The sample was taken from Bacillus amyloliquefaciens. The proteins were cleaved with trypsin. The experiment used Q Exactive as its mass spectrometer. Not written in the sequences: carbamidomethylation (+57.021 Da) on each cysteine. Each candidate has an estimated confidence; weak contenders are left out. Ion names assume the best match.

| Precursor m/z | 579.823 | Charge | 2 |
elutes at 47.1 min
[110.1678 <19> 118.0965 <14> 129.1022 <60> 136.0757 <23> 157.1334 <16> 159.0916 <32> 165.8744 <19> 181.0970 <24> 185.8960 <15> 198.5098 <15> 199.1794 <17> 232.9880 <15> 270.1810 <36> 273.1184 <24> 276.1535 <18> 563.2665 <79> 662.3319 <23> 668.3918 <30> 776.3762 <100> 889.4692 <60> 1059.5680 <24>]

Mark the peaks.
276.1535 [y2 +EK], 563.2665 [y5 +GTE], 662.3319 [y6 +V], 776.3762 [y7 +N], 889.4692 [y8 +L], 1059.5680 [y10 +GL], 270.1810 [b3 +VGL], 129.1022 [a2]

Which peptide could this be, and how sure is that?
VGLLNVGTEEK
Match confidence: 99%
Other candidates: none in contention

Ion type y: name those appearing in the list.
y2, y5, y6, y7, y8 and y10.

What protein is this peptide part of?
Phosphate acyltransferase (plsX, A0AAP4DJH8), residues 173 to 183.

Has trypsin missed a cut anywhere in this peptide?
Missed cleavages: none.

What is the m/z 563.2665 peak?
m/z 563.2665 is due to y5, that is, the last 5 residues (GTEEK), charge 1+.